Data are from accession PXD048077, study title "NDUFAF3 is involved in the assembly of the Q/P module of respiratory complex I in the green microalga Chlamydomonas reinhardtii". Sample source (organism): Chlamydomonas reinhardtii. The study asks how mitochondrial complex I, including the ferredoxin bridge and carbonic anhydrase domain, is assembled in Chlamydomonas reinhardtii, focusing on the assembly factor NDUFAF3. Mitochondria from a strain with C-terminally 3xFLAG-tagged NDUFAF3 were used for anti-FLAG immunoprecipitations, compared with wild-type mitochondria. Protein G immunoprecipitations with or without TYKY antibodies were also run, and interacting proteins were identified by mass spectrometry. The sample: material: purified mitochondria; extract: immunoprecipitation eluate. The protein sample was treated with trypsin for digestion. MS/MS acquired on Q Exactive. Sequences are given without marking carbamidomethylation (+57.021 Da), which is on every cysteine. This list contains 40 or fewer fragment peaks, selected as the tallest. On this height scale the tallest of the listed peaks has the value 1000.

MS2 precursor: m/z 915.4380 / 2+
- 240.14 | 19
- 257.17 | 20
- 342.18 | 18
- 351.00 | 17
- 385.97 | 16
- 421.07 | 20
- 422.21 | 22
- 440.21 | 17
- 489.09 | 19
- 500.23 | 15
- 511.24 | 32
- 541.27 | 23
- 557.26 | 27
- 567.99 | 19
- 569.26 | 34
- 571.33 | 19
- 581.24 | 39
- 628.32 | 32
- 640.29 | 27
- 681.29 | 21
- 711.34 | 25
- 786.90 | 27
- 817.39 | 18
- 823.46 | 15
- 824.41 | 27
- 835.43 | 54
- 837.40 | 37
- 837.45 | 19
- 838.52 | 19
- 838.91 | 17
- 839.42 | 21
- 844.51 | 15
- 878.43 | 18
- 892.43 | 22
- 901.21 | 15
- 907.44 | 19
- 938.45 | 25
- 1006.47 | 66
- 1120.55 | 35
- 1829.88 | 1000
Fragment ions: b2 at 240.14, b4 at 440.21, b5 at 569.26, y6 at 581.24, b6 at 640.29, b7 at 711.34, b8 at 824.41, y9 at 892.43, b10 at 938.45, y11 at 1006.47, precursor at 1829.88
Suggested sequence: [Gln->pyro-Glu]-QKAEEAAIGGPITSSGGHH
Conf.: 0.90
Other candidates: n/a
Elemental formula: C77H120N24O28 | Calculated mass: 1828.8704 Da | Intensity explained: 67% | Taxon: Chlamydomonas reinhardtii | Neutral mass: 1828.861 Da | Order not fixed by the main ion series: Q1-K2, A3-E4, P11-T13, S14-H19